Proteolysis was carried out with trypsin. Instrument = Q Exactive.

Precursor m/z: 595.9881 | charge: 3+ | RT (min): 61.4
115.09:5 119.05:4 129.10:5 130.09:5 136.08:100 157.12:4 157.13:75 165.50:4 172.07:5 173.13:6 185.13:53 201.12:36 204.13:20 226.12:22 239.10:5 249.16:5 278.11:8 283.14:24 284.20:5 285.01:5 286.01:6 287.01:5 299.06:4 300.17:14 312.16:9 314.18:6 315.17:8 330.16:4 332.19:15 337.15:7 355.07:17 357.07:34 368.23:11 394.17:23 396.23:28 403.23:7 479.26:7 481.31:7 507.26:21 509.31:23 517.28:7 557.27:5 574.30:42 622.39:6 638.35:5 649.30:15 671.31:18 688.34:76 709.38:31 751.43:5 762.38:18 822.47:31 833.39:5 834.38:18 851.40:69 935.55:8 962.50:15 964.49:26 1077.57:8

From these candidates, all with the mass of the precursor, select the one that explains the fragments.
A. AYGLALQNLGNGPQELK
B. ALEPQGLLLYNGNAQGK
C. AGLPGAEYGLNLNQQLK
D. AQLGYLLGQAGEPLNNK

Candidate B.

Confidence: confident, 99%
Fragment annotation: [(129.10, "y1-H2O"), (130.09, "y1-NH3"), (136.08, "imm. Y"), (157.13, "a2"), (172.07, "int. NG"), (185.13, "b2"), (204.13, "y2"), (226.12, "int. PQ"), (278.11, "int. YN"), (283.14, "int. PQG"), (284.20, "int. GLL"), (314.18, "b3"), (315.17, "y3-NH3"), (332.19, "y3"), (396.23, "int. PQGL"), (403.23, "y4"), (509.31, "int. PQGLL"), (517.28, "y5"), (557.27, "y6-NH3"), (574.30, "y6"), (622.39, "int. PQGLLL"), (671.31, "y7-NH3"), (688.34, "y7"), (709.38, "b7"), (822.47, "b8"), (834.38, "y8-NH3"), (851.40, "y8"), (935.55, "b9"), (964.49, "y9"), (1077.57, "y10")]